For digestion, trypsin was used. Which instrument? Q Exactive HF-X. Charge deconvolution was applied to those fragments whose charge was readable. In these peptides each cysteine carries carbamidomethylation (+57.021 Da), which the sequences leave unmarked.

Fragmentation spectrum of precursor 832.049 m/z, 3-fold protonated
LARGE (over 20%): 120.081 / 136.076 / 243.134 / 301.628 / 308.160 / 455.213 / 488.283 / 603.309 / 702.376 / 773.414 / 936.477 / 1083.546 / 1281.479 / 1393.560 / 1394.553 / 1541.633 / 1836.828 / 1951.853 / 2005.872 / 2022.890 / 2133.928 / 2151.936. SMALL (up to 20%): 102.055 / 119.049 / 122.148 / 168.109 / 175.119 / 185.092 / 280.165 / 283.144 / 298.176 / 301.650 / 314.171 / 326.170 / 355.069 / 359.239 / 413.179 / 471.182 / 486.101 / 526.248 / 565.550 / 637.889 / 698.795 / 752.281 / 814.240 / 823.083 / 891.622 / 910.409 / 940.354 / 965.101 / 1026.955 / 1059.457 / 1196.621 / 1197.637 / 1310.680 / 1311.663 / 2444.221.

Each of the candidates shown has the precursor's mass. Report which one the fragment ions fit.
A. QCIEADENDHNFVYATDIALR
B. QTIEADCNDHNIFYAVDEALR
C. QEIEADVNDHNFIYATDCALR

Choose B, QTIEADCNDHNIFYAVDEALR. Matched b and y ions: 2 for A, 14 for B and 2 for C.

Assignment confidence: 0.99
Peak labels: 175.119 -> y1 +R, 359.239 -> y3 +AL, 488.283 -> y4 +E, 603.309 -> y5 +D, 702.376 -> y6 +V, 773.414 -> y7 +A, 936.477 -> y8 +Y, 1083.546 -> y9 +F, 1196.621 -> y10 +I, 1310.680 -> y11 +N, 1836.828 -> y15, 1951.853 -> y16 +D, 2022.890 -> y17 +A, 2151.936 -> y18 +E, 910.409 -> y15-NH3^2+, 2005.872 -> y17-NH3, 2133.928 -> y18-H2O, 326.170 -> b3-NH3, 455.213 -> b4-NH3, 526.248 -> b5-NH3, 1281.479 -> b11-NH3, 1394.553 -> b12-NH3, 1541.633 -> b13-NH3, 243.134 -> internal-IE, 314.171 -> internal-IEA, 102.055 -> immonium E, 120.081 -> immonium F, 136.076 -> immonium Y